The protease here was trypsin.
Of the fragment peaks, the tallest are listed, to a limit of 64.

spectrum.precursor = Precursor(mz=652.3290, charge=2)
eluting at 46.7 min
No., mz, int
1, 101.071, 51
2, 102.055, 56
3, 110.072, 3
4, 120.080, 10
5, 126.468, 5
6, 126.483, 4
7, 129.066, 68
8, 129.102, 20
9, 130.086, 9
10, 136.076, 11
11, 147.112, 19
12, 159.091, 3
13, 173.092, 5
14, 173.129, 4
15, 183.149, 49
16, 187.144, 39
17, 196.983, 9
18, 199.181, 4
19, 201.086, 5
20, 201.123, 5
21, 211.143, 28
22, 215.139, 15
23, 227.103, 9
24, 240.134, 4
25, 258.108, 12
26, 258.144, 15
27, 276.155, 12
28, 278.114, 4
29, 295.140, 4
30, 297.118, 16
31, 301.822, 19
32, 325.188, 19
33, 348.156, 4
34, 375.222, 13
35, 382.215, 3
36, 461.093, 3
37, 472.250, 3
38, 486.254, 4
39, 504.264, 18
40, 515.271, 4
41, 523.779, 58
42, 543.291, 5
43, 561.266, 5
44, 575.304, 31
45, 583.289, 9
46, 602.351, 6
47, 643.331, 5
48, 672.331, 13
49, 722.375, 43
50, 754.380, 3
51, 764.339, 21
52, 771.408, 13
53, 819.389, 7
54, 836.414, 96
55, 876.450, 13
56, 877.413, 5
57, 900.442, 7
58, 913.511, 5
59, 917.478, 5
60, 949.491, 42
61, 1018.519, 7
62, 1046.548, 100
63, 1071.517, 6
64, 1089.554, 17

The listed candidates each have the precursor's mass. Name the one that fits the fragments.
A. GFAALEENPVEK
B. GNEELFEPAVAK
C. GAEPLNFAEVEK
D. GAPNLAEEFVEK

Option C. Number of matched b and y ions: 3 for A, 1 for B, 12 for C and 4 for D.

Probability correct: 99%
Fragment matches: 101.071 = a2 | 102.055 = E immonium | 120.080 = F immonium | 129.066 = b2 | 129.102 = y1-18 | 130.086 = y1-17 | 147.112 = y1 | 173.092 = internal-AE-28 | 183.149 = internal-PL-28 | 201.086 = internal-AE | 211.143 = internal-PL | 227.103 = internal-EP | 258.108 = b3 | 258.144 = y2-18 | 276.155 = y2 | 325.188 = internal-PLN | 348.156 = internal-FAE | 375.222 = y3 | 486.254 = y4-18 | 504.264 = y4 | 515.271 = y9-17^2 | 523.779 = y9^2 | 543.291 = internal-PLNFA | 575.304 = y5 | 643.331 = p-18^2 | 672.331 = internal-PLNFAE | 722.375 = y6 | 819.389 = y7-17 | 836.414 = y7 | 949.491 = y8 | 1046.548 = y9